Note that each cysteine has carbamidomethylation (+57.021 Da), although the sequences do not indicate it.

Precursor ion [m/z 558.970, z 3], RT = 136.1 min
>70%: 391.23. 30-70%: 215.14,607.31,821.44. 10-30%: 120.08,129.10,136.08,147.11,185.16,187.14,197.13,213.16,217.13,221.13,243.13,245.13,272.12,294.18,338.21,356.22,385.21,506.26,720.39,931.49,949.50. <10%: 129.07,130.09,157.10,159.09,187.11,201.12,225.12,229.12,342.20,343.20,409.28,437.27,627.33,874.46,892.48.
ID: EILVGDVGATITDPFK [confident]
Modifications: none; Molecular formula: C76H123N17O25; Theoretical neutral mass: 1673.8876 Da; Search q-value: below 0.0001; From protein: Destrin (Dstn, Q9R0P5); Location: 54-69; Measured neutral mass: 1673.888 Da
Identified fragments:
- y1, 147.11
- y2, 294.18
- y3, 391.23
- y4, 506.26
- y5, 607.31
- y6, 720.39
- y7, 821.44
- y8, 892.48
- y9, 949.50
- b2, 243.13
- b3, 356.22
- b6, 627.33
- y1-18, 129.10
- y1-17, 130.09
- y8-18, 874.46
- y9-18, 931.49
- b2-18, 225.12
- b3-18, 338.21
- b4-18, 437.27
- a2, 215.14
- GA internal, 129.07
- VG internal, 157.10
- LV-28 internal, 185.16
- LV internal, 213.16
- PF-28 internal, 217.13
- PF internal, 245.13
- VGD internal, 272.12
- GATI internal, 343.20
- LVGD internal, 385.21
- Imm-F, 120.08

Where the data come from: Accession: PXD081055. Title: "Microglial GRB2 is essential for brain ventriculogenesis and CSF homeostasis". The biological material was derived from Mus musculus. Experimental condition: material: whole brain; genotype: wild type (Grb2 fl/fl control). The proteins had been digested by trypsin. Spectra were recorded on Q Exactive Plus using HCD fragmentation.